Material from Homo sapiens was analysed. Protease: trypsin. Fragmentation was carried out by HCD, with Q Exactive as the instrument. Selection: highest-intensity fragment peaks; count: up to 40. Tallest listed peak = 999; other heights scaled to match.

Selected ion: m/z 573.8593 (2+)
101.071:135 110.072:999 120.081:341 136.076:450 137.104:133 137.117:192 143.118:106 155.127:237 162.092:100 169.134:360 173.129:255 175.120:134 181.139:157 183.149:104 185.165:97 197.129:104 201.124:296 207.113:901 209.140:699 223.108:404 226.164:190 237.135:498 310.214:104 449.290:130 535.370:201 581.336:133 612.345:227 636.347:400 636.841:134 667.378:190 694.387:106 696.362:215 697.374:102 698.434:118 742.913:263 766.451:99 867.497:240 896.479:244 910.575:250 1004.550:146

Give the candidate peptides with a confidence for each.
1. HVVLYPLVAK(+8.01) - near certain

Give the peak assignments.
imm H at 110.072, a2 at 209.140, b2 at 237.135, imm Y at 136.076, y1 at 155.127, b5 at 612.345, y5 at 535.370, y1-H2O at 137.117, y2 at 226.164, b4 at 449.290, y6 at 698.434, PLV internal at 310.214

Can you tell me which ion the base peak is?
The peak at m/z 110.072 is the ion imm H, which here means the immonium ion of histidine.

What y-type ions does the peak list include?
y1, y2, y5 and y6.

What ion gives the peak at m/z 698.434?
That peak, m/z 698.434, is y6: the last 6 residues (YPLVAK), charge 1+.

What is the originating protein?
AH receptor-interacting protein (AIP, O00170), residues 94 to 103.